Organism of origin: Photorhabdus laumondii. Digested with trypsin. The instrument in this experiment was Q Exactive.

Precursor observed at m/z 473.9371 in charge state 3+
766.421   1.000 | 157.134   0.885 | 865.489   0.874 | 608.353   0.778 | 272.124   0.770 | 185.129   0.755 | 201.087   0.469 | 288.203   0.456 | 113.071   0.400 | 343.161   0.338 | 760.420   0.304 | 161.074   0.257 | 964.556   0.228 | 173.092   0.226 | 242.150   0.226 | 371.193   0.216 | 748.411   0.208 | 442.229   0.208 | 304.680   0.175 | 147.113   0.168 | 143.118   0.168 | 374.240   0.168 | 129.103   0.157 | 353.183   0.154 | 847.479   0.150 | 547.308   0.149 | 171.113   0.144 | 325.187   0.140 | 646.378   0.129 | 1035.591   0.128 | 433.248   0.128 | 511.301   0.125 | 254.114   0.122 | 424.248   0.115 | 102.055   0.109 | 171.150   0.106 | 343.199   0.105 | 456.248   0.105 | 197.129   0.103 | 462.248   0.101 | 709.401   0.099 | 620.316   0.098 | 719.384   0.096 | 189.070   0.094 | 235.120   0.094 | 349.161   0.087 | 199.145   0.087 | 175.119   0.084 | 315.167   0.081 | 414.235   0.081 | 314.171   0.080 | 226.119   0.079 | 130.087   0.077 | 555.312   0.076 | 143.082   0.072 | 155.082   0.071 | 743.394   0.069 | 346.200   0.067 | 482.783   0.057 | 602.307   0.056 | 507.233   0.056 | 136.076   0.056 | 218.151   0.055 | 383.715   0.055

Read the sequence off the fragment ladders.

At charge 3+, a precursor m/z of 473.9371 gives a neutral mass of 1418.789 Da.

The y series goes from the C-terminus, and its starting value is water plus a proton (19.018):
y1 147.113: +128.095 = K
y3 374.240: +227.127 = a gap (could be A + R, or L/I + N, or Q + V, in either order)
y4 511.301: +137.061 = H
y5 608.353: +97.052 = P
y6 709.401: +101.048 = T
y7 766.421: +57.020 = G
y8 865.489: +99.068 = V
y9 964.556: +99.067 = V
y10 1035.591: +71.035 = A
Last y ion to whole peptide (MH+): 384.21 = a gap, not read here

Reading the b ions from the N-terminus, with a proton (1.007) as the start:
b2 185.129: +184.122 = a gap (could be A + L/I, in either order)
b3 314.171: +129.042 = E
b5 456.248: +142.077 = tentatively A + A
b6 555.312: +99.064 = V

Across the two ladders, b 314.171 to the complement of y 1035.591: 71.04 = A

Putting the steps together: <gap 184.122>EAAVVGTPH<gap 227.127>K. This is not a full sequence.

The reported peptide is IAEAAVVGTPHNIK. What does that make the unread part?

The gap of 184.122 is IA, calculated 184.121.
The gap of 227.127 is NI, calculated 227.127.
The peptide's calculated mass is 1418.788 Da.

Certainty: near certain
Peaks accounted for: 102.06 -> E immonium, 129.10 -> y1-H2O, 130.09 -> y1-NH3, 143.08 -> int(AA), 143.12 -> int(AV-CO), 147.11 -> y1, 157.13 -> a2, 171.11 -> int(AV), 171.15 -> int(VV-CO), 173.09 -> int(AE-CO), 185.13 -> b2, 199.15 -> int(VV), 201.09 -> int(AE), 235.12 -> int(PH), 242.15 -> int(AAV), 254.11 -> int(AEA-H2O), 272.12 -> int(AEA), 304.68 -> y5++, 314.17 -> b3, 343.16 -> int(AEAA), 346.20 -> y6-H2O++, 349.16 -> int(PHN), 371.19 -> int(EAAV), 374.24 -> y3, 383.72 -> y7++, 433.25 -> y8++, 456.25 -> b5, 462.25 -> int(PHNI), 482.78 -> y9++, 511.30 -> y4, 555.31 -> b6, 608.35 -> y5, 709.40 -> y6, 748.41 -> y7-H2O, 766.42 -> y7, 847.48 -> y8-H2O, 865.49 -> y8, 964.56 -> y9, 1035.59 -> y10